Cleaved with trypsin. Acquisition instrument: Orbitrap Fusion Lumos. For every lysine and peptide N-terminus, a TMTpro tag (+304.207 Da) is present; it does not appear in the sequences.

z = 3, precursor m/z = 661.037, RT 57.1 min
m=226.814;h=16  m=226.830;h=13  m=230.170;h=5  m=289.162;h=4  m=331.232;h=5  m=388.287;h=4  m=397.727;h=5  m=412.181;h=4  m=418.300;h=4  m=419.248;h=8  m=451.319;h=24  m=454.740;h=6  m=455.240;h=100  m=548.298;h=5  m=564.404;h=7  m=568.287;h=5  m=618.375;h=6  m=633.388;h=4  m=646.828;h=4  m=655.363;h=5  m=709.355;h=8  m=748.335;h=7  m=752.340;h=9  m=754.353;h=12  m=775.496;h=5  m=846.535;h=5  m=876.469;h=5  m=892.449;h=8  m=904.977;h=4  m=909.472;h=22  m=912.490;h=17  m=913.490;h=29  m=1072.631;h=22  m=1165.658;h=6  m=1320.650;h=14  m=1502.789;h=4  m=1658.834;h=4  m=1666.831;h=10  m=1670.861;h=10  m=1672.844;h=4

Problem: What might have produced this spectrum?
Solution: AFRDDPEANPLK [99%]

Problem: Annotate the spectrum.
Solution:
455.240	b5^2+
451.319	y1
1072.631	y7
909.472	b5
1320.650	b9
709.355	b10^2+
892.449	b5-NH3
564.404	y2
568.287	b7^2+
775.496	y4
655.363	prec-NH3^3+
846.535	y5
331.232	y3^2+
397.727	b4^2+
412.181	PEAN internal